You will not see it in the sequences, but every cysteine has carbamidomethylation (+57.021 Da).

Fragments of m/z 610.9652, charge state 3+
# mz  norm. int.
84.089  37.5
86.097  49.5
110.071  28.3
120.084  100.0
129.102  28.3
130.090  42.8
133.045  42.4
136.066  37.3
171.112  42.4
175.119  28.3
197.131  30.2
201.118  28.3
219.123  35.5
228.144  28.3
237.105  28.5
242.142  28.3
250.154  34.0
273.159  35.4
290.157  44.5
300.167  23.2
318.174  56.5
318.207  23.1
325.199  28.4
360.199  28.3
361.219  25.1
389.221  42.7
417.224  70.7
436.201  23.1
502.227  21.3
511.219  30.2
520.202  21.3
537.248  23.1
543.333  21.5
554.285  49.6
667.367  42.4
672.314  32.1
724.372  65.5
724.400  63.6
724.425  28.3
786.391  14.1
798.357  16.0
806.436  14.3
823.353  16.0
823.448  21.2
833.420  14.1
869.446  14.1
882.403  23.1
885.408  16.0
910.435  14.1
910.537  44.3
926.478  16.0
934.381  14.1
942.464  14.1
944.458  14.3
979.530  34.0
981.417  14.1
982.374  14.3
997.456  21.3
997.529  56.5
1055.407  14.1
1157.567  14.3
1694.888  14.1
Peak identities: 175.119 -> y1 +R, 360.199 -> y3 +AN, 417.224 -> y4 +G, 554.285 -> y5 +H, 667.367 -> y6 +L, 724.372 -> y7 +G, 823.448 -> y8 +V, 997.529 -> y10 +SS, 1157.567 -> y11 +C, 672.314 -> y13²⁺ +GE, 171.112 -> b2 +GL, 389.221 -> b4 +FA, 537.248 -> y5-NH3, 806.436 -> y8-NH3, 979.530 -> y10-H2O, 300.167 -> b3-H2O, 86.097 -> immonium L/I, 110.071 -> immonium H, 120.084 -> immonium F, 133.045 -> immonium C(cam)
Likeliest peptide: GLFAVGECSSVGLHGANR
Confidence in the match: 0.99
Elemental formula: C77H123N25O25S
Calculated monoisotopic mass: 1829.8843 Da
Error: -5.7 ppm
Matched intensity: 43%
Bonds covered: 12 of 17

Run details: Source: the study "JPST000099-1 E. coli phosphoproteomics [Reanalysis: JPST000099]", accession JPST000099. Source organism: Escherichia coli. Conditions of this sample: extract: phosphopeptide enrichment. The digesting enzyme was trypsin. Source instrument: TripleTOF 5600.